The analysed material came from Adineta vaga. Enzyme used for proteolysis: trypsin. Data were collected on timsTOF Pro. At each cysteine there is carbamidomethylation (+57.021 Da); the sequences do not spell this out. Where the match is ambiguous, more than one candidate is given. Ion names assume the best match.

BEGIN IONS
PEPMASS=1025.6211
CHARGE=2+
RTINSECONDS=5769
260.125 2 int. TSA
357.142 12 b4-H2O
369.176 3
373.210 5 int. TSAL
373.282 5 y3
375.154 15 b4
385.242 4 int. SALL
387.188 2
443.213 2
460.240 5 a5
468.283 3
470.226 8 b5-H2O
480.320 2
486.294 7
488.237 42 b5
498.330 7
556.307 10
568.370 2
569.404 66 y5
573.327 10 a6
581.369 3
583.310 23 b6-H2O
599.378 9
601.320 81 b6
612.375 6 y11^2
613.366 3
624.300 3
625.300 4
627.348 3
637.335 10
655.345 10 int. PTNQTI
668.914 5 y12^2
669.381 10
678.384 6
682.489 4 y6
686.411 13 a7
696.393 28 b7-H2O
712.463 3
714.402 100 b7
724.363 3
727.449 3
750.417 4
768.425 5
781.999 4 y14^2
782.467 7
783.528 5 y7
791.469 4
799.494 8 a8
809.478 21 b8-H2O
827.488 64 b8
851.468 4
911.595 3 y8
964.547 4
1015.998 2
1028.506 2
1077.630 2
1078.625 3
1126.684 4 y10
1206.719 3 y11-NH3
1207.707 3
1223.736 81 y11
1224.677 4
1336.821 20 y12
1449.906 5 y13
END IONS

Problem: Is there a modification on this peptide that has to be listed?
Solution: No, there is none to report.

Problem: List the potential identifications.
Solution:
1. DTSALLLLPTNQTIPVLLK, very strong, 99%

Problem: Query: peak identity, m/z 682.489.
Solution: Peak m/z 682.489 -> y6: the last 6 residues (IPVLLK), charge 1+.

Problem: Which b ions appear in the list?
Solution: b4, b5, b6, b7 and b8.

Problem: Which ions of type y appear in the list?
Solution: y3, y5, y6, y7, y8, y10, y11, y12, y13 and y14.